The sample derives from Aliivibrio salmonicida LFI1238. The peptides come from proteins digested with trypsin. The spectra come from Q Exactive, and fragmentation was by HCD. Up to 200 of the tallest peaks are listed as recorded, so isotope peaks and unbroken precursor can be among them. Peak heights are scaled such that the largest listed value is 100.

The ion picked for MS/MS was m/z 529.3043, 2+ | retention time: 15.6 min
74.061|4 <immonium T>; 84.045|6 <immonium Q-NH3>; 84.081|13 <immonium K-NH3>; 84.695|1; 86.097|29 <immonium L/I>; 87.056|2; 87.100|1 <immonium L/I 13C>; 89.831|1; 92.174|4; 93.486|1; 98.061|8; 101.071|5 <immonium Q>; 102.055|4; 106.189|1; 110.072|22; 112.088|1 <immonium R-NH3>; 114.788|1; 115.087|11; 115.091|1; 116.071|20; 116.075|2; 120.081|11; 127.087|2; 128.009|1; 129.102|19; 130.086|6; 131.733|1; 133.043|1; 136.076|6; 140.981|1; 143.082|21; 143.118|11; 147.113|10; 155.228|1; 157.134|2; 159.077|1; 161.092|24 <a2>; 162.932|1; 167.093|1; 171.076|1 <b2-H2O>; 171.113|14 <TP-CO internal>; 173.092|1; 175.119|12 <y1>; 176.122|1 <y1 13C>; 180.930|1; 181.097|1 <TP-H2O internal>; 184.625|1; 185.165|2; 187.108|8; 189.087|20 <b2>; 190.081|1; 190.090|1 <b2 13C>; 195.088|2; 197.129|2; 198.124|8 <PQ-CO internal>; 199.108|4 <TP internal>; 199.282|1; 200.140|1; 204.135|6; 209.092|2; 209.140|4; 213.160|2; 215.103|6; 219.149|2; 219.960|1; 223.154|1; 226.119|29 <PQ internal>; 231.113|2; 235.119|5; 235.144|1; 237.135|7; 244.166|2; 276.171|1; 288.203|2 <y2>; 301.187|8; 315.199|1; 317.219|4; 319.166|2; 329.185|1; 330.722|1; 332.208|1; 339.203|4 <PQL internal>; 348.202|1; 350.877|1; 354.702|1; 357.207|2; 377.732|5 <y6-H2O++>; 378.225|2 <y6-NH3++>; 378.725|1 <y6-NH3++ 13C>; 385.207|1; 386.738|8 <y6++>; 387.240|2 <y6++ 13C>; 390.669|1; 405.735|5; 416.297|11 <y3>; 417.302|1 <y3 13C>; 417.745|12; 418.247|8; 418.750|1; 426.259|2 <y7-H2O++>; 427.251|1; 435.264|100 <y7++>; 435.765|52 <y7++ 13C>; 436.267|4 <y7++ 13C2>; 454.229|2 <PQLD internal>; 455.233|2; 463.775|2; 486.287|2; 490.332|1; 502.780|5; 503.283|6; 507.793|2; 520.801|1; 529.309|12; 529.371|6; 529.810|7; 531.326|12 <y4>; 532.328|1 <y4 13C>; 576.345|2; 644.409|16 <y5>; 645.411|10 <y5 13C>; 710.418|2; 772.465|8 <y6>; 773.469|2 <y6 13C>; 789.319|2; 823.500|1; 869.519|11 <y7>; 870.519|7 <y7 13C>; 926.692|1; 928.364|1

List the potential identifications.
{"STPQLDKLR": 0.99}